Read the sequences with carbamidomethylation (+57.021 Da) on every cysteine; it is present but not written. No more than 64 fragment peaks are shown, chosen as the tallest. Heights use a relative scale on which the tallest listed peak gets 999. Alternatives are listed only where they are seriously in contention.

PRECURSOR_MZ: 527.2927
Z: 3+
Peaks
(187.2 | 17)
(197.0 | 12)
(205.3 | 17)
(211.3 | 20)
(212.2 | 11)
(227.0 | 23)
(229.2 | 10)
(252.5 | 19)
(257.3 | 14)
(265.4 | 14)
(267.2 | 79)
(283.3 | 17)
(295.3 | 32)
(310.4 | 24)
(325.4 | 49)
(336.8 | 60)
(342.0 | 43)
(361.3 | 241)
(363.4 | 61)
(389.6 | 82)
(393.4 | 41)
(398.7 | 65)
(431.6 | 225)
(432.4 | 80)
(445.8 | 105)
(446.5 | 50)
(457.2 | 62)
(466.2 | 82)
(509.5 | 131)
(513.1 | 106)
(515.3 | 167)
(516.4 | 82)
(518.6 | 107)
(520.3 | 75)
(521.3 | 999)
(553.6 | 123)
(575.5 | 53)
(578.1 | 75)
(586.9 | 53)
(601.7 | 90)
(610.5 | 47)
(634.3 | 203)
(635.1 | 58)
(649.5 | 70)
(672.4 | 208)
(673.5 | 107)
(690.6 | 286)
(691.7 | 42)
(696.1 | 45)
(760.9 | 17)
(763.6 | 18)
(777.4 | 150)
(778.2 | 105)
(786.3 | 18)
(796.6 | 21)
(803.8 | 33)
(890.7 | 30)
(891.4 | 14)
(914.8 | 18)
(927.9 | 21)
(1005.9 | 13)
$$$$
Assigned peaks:
mz,ion
361.3,y2
575.5,y4
690.6,y5
466.2,y7(2+)
586.9,y9(2+)
295.3,b2
649.5,b5
777.4,b6
389.6,b6(2+)
890.7,b7
445.8,b7(2+)
553.6,b9(2+)
610.5,b10(2+)
672.4,y5-18
601.7,b10-18(2+)
267.2,a2
673.5,y5-18 isotope
691.7,y5 isotope
Ranking:
- FFILQQIDTLWR, probability 0.99
Modified residues: none
Chemical formula: C77H114N18O18
Bonds covered: 8 of 11
Residues the ladder does not order: L4-Q5, W11-R12

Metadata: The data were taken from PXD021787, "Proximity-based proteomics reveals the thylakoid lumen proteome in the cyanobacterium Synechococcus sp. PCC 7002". The study covers Synechococcus sp. and Picosynechococcus sp. PCC 7002. Sample conditions: strain: PCC 7002; material: cells; medium: A+ medium, 37 °C, continuous light; treatment: biotin-phenol 2.5 mM 30 min then H2O2 10 mM 1 min (APEX2 labelling); extract: streptavidin enrichment of biotinylated proteins, on-bead trypsin digest. The protein sample was treated with trypsin for digestion. Instrument | Q Exactive HF-X. Fragment tolerance: 0.5 m/z.